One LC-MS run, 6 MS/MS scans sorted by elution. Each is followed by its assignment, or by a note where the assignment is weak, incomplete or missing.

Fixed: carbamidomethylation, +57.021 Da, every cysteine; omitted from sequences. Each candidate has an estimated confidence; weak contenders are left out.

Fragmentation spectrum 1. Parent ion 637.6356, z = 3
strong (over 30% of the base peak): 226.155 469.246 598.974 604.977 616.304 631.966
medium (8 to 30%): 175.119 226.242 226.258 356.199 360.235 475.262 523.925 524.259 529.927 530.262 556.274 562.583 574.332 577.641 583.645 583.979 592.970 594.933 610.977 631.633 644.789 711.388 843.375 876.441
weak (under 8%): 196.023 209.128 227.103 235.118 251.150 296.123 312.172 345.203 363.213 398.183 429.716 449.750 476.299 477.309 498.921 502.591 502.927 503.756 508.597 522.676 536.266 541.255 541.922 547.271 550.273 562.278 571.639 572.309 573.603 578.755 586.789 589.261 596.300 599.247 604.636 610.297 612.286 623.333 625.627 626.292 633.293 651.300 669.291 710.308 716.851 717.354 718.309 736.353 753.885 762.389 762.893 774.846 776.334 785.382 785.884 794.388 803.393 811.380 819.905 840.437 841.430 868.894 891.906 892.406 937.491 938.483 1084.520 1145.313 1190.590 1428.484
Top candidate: KPHLM(+15.99)PSS(+79.97)PEHVDGKR
ID confidence: 95%
Assigned peaks: 175.12 (y1) | 209.13 (b2-17) | 226.16 (b2) | 227.10 (PE internal) | 235.12 (PH internal) | 251.15 (HL internal) | 312.17 (b5^2) | 345.20 (b3-18) | 356.20 (y6^2) | 360.24 (y3) | 363.21 (b3) | 398.18 (HLM(+15.99) internal) | 469.25 (y8^2) | 475.26 (y4) | 476.30 (b4) | 503.76 (y9-98^2) | 547.27 (y10-98^2) | 562.58 (y14^3) | 574.33 (y5) | 604.98 (precursor-98^3) | 616.30 (precursor-64^3) | 623.33 (b5) | 631.63 (precursor-18^3) | 631.97 (precursor-17^3) | 644.79 (y11^2) | 669.29 (b11^2) | 710.31 (b12-17^2) | 711.39 (y6) | 718.31 (y12^2) | 774.85 (y13^2) | 776.33 (b13^2) | 794.39 (y14-98^2) | 811.38 (y14-64^2) | 819.91 (b15-98^2) | 840.44 (y7) | 843.38 (y14^2) | 868.89 (b15^2) | 876.44 (b8-98) | 891.91 (y15^2) | 892.41 (y15^2 iso1) | 937.49 (y8) | 1190.59 (y11-98)

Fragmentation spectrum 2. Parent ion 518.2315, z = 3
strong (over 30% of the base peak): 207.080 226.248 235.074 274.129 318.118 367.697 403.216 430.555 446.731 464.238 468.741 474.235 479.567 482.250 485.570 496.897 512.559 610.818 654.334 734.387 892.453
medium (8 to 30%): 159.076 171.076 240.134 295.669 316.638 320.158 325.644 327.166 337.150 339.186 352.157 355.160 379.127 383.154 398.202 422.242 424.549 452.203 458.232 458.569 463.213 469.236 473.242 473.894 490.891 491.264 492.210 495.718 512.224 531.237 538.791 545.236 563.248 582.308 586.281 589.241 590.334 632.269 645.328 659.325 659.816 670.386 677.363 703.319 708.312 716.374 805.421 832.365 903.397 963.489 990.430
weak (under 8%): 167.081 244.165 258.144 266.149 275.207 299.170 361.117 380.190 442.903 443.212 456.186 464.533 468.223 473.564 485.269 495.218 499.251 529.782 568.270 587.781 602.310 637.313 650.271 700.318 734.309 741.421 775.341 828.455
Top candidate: M(+15.99)SGSLASAGSVS(+79.97)M(+15.99)KK
ID confidence: 98%
Assigned peaks: 159.08 (AS internal) | 171.08 (b2-64) | 207.08 (a2) | 235.07 (b2) | 240.13 (GSL-18 internal) | 258.14 (GSL internal) | 275.21 (y2) | 295.67 (y5-98^2) | 339.19 (y6-98^2) | 361.12 (b4-18) | 367.70 (y7-98^2) | 379.13 (b4) | 403.22 (y8-98^2) | 422.24 (y3) | 446.73 (y9-98^2) | 452.20 (y8^2) | 482.25 (y10-98^2) | 485.57 (precursor-98^3) | 491.26 (y4-98) | 492.21 (b5) | 495.72 (y9^2) | 496.90 (precursor-64^3) | 499.25 (b6-64) | 512.22 (precursor-18^3) | 531.24 (y10^2) | 538.79 (y11-98^2) | 545.24 (b6-18) | 563.25 (b6) | 582.31 (y12-98^2) | 586.28 (b7-64) | 587.78 (y11^2) | 589.24 (y4) | 590.33 (y5-98) | 610.82 (y13-98^2) | 632.27 (b7-18) | 654.33 (y14-98^2) | 677.36 (y6-98) | 703.32 (y14^2) | 734.39 (y7-98) | 775.34 (y6) | 805.42 (y8-98) | 832.37 (y7) | 892.45 (y9-98) | 903.40 (y8) | 963.49 (y10-98) | 990.43 (y9)

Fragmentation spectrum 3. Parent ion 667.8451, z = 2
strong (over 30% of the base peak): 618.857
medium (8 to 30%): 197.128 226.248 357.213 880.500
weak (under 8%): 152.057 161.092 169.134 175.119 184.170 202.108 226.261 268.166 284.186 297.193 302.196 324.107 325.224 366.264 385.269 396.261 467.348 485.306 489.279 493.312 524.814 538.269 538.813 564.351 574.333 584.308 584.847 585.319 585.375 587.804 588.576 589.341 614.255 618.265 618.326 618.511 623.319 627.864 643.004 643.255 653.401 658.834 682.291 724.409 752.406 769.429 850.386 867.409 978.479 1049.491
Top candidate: S(+79.97)RLSSAPAKPVAA
ID confidence: 99%
Assigned peaks: 161.09 (y2) | 169.13 (PV-28 internal) | 197.13 (PV internal) | 268.17 (PVA internal) | 297.19 (PAK internal) | 324.11 (b2) | 325.22 (KPV internal) | 357.21 (y4) | 396.26 (AKPV internal) | 485.31 (y5) | 489.28 (b10-98^2) | 493.31 (PAKPV internal) | 538.27 (b10^2) | 538.81 (b11-98^2) | 564.35 (PAKPVA internal) | 574.33 (b12-98^2) | 587.80 (b11^2) | 618.86 (precursor-98^2) | 623.32 (b12^2) | 653.40 (y7) | 658.83 (precursor-18^2) | 682.29 (b6) | 752.41 (b8-98) | 850.39 (b8) | 880.50 (b9-98) | 978.48 (b9)

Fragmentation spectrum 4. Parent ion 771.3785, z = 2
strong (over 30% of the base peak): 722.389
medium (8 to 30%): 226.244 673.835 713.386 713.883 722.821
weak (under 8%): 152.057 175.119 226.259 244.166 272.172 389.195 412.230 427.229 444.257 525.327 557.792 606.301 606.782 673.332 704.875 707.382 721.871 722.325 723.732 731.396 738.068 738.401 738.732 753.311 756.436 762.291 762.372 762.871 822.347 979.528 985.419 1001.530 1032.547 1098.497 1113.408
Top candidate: RVSS(+79.97)FEALQPATR
ID confidence: 60%
Also possible: RVS(+79.97)SFEALQPATR (30%)
These differ only in where the modification sits.
Assigned peaks, assuming the first: 175.12 (y1) | 412.23 (b4-98) | 427.23 (y4-17) | 444.26 (y4) | 722.39 (precursor-98^2) | 756.44 (y7) | 762.37 (precursor-18^2) | 762.87 (precursor-17^2) | 1032.55 (y9) | 1098.50 (b9)

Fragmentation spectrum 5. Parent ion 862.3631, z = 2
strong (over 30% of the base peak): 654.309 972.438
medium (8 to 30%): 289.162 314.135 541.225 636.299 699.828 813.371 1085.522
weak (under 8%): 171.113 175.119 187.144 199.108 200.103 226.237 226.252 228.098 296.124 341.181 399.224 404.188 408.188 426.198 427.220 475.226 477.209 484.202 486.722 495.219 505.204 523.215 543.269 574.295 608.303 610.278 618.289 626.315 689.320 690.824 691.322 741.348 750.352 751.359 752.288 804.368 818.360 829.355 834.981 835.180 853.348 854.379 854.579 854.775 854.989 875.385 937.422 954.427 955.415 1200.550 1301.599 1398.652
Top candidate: GST(+79.97)PTDLPGEDVADNR
ID confidence: 75%
Also possible: GS(+79.97)TPTDLPGEDVADNR (20%)
These differ only in where the modification sits.
Assigned peaks, assuming the first: 171.11 (VA internal) | 175.12 (y1) | 199.11 (PT internal) | 228.10 (b3-98) | 289.16 (y2) | 296.12 (PTD-18 internal) | 314.14 (PTD internal) | 404.19 (y3) | 426.20 (b5-98) | 427.22 (PTDL internal) | 475.23 (y4) | 486.72 (y9^2) | 541.23 (b6-98) | 543.27 (y10^2) | 574.30 (y5) | 654.31 (b7-98) | 689.32 (y6) | 690.82 (y13-18^2) | 691.32 (y13-17^2) | 699.83 (y13^2) | 741.35 (y14-98^2) | 751.36 (b8-98) | 752.29 (b7) | 813.37 (precursor-98^2) | 818.36 (y7) | 875.39 (y8) | 937.42 (b10-98) | 954.43 (y9-18) | 955.42 (y9-17) | 972.44 (y9) | 1085.52 (y10) | 1200.55 (y11) | 1301.60 (y12) | 1398.65 (y13)

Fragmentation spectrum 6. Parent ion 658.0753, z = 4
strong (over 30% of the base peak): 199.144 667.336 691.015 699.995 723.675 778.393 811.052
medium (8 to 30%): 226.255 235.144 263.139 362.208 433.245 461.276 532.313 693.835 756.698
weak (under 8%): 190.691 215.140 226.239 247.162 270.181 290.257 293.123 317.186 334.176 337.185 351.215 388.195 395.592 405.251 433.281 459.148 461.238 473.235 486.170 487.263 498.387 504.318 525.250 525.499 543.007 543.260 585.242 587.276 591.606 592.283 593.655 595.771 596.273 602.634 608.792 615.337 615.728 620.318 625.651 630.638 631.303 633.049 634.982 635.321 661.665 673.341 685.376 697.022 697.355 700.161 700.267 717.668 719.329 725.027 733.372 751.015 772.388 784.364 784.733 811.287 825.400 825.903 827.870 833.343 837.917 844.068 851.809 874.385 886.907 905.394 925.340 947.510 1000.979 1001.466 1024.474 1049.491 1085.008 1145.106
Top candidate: VVYVAPPRPPS(+79.97)PVREGSEEGSSPR
ID confidence: 90%
Assigned peaks: 199.14 (b2) | 235.14 (VY-28 internal) | 263.14 (VY internal) | 334.18 (YVA internal) | 351.22 (PPR internal) | 362.21 (b3) | 433.25 (VYVA internal) | 433.28 (a4) | 461.28 (b4) | 504.32 (a5) | 532.31 (b5) | 595.77 (y11^2) | 693.84 (y13^2) | 700.00 (y19^3) | 723.68 (y20^3) | 756.70 (y21^3) | 811.05 (y22^3) | 825.40 (y16-98^2) | 825.90 (y16-98^2 iso1) | 844.07 (y23^3) | 874.39 (y16^2) | 905.39 (y9) | 1049.49 (y19^2) | 1085.01 (y20^2)

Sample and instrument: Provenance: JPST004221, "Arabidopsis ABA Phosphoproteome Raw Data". Organism: Arabidopsis thaliana. Conditions of this sample: strain: Col-0; genotype: wild type; material: root; treatment: abscisic acid (ABA); dose: 50 µM; time: 0 min; extract: phosphopeptide enrichment (HAMMOC). Cleavage enzyme: trypsin. Instrument: Q Exactive, HCD.